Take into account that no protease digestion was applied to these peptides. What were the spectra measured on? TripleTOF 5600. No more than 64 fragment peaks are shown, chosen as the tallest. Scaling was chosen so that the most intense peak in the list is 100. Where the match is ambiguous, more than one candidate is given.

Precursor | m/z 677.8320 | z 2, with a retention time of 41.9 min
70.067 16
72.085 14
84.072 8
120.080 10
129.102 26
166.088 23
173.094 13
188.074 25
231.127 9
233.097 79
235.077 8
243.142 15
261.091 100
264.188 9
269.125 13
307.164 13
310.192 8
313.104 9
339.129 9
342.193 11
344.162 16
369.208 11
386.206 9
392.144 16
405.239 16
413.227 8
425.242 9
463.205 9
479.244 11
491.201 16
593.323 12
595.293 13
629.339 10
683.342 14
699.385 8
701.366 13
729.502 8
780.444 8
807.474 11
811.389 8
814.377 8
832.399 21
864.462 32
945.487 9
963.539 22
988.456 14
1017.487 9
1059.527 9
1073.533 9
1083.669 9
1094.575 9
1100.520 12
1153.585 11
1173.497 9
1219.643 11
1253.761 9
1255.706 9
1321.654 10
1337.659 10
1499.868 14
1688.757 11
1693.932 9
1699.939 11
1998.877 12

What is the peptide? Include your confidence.
#1 MEMVNKVGQTAF 99%

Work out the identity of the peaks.
261.09 → b2
233.10 → a2
864.46 → y8
166.09 → y1
963.54 → y9
832.40 → b7
491.20 → b4
595.29 → b11²⁺
1100.52 → b10-H2O
120.08 → immonium F
463.21 → a4
386.21 → int(VGQT)
1094.58 → y10
1017.49 → b9

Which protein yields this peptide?
Protein phosphatase 1 regulatory subunit 12A (PPP1R12A, O14974), residues 258 to 269.

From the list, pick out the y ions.
y1, y8, y9 and y10.

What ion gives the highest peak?
Peak m/z 261.091 -> b2: the first 2 residues (ME), charge 1+.

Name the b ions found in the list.
b2, b4, b7, b9 and b11.